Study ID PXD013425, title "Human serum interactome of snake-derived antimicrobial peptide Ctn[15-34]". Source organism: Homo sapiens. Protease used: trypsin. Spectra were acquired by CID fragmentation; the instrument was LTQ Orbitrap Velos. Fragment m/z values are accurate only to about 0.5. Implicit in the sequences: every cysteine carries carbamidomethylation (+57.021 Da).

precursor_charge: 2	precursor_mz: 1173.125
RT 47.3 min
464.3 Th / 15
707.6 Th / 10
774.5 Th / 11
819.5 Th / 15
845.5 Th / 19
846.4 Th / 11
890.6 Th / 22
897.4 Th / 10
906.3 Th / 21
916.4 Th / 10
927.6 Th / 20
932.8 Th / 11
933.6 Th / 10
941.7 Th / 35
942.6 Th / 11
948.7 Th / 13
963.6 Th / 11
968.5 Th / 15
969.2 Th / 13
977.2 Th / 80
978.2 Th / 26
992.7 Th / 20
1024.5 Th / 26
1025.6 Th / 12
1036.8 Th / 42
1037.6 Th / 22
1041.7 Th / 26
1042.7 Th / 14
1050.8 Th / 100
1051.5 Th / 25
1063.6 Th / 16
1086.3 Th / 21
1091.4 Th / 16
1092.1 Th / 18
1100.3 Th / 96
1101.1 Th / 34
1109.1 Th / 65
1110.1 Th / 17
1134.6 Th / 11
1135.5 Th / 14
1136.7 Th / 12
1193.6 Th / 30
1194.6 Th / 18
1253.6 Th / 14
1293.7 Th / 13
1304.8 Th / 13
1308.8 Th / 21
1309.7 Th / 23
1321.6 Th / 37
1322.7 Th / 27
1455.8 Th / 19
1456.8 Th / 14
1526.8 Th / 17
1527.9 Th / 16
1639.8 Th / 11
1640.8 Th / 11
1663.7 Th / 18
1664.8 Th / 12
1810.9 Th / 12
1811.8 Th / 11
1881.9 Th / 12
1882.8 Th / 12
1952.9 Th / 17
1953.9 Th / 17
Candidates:
#1 KGYTQQLAFRQPSSAFAAFVK 99%
Protein: Complement C3 (C3, P01024)
Location: 1051-1071
Neutral mass: 2344.235 Da
Order not fixed by the main ion series: G2-T4, S13-A15, V20-K21
Peak assignments: 464.3 -> y4, 927.6 -> y9, 1024.5 -> y10, 1308.8 -> y12, 1455.8 -> y13, 1526.8 -> y14, 1639.8 -> y15, 948.7 -> y17²⁺, 1109.1 -> y20²⁺, 819.5 -> b7, 890.6 -> b8, 1193.6 -> b10, 1321.6 -> b11, 1663.7 -> b15, 1810.9 -> b16, 1881.9 -> b17, 941.7 -> b17²⁺, 1952.9 -> b18, 977.2 -> b18²⁺, 1050.8 -> b19²⁺, 1134.6 -> y11-H2O, 1135.5 -> y11-NH3, 1304.8 -> b11-NH3, 1100.3 -> b20²⁺ or y20-H2O²⁺, 1025.6 -> y10 isotope, 1136.7 -> y11-NH3 isotope, 1194.6 -> b10 isotope, 1322.7 -> b11 isotope, 1456.8 -> y13 isotope, 1527.9 -> y14 isotope, 1640.8 -> y15 isotope, 1664.8 -> b15 isotope, 1811.8 -> b16 isotope, 1882.8 -> b17 isotope, 1953.9 -> b18 isotope